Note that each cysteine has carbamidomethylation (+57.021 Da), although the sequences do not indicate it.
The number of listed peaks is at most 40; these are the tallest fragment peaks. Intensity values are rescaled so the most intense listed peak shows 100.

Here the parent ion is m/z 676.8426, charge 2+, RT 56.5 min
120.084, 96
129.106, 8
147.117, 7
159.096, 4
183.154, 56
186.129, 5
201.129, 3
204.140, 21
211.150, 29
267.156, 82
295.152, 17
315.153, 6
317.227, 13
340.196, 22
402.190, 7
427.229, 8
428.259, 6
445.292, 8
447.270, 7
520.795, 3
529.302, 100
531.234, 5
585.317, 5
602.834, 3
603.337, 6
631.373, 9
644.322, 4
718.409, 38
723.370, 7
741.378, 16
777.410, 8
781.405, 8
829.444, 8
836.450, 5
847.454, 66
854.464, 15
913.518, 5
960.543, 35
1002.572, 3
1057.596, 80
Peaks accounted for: no assignments
What it could be:
1. FFPLESWQ(+0.98)IGK, 35%
2. FFPLESWQIGK at M+1, 25%
3. CVTRIQAYWR, 10%
Observed mass: 1351.671 Da

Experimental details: Organism: Homo sapiens. Proteins were digested with trypsin. Note that fragmentation was by HCD.